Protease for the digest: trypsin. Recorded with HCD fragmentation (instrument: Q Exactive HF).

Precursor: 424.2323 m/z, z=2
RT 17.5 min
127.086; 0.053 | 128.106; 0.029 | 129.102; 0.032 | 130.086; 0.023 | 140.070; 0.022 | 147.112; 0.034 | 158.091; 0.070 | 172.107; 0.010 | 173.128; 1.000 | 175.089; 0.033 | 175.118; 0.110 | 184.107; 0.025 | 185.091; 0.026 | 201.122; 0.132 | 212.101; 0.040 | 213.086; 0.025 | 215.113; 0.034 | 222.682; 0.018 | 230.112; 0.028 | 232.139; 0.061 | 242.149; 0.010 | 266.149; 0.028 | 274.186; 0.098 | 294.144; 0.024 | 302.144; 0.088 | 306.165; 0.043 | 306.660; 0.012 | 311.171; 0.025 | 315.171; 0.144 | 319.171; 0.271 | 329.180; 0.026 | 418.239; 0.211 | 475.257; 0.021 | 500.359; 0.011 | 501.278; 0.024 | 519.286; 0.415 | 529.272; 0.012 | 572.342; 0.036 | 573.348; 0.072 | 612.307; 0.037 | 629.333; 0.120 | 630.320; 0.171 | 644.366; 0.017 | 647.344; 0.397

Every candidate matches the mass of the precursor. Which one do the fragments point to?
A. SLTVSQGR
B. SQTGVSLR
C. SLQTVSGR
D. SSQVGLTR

C, namely SLQTVSGR.

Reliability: high
Fragment annotation:
175.118	y1
232.139	y2
319.171	y3
418.239	y4
519.286	y5
647.344	y6
201.122	b2
329.180	b3
158.091	y1-17
215.113	y2-17
302.144	y3-17
501.278	y5-18
629.333	y6-18
630.320	y6-17
315.171	y6-18^2
311.171	b3-18
173.128	a2
212.101	QT-18 internal
230.112	QT internal
242.149	LQ internal